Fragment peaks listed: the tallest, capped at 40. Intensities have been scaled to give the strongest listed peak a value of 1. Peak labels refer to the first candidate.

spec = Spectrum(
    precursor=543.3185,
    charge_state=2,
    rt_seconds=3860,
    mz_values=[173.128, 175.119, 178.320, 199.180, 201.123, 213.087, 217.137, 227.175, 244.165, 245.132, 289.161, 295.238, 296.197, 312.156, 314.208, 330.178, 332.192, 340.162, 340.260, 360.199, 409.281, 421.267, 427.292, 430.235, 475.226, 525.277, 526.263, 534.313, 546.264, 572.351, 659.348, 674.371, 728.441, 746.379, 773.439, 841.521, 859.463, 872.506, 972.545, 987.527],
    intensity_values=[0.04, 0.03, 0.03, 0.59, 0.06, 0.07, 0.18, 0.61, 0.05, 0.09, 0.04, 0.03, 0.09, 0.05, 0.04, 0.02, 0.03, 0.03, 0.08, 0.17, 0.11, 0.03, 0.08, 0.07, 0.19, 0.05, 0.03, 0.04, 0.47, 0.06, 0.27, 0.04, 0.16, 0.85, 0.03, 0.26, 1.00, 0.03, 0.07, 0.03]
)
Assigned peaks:
ion	m/z
y1	175.119
y3	289.161
y4	360.199
y5	475.226
y6	546.264
y7	659.348
y7^2	330.178
y8	746.379
y9	859.463
y9^2	430.235
y10	972.545
b2	227.175
b3	340.260
b4	427.292
b4-H2O	409.281
a2	199.180
precursor-H2O^2	534.313
internal LS-CO	173.128
internal LS	201.123
internal LLS-H2O	296.197
internal LLS	314.208
Assignment: LLLSLADAGGR [0.99]
PTMs: none
Error: -1.5 ppm
Bond coverage: 9 of 10
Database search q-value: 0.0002
Residues whose order the peaks leave open: none

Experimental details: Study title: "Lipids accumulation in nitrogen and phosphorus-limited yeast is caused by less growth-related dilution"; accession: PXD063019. The study covers Yarrowia lipolytica and Rhodotorula toruloides. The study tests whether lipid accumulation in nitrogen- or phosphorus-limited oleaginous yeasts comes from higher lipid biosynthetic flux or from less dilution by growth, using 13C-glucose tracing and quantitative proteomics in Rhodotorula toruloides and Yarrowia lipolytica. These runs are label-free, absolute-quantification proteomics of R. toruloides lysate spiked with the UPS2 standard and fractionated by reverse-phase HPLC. Conditions of this sample: strain: IFO0880; material: cells; method: label-free data-dependent acquisition, Orbitrap Fusion Lumos. The protease here was trypsin. Fragmentation | HCD.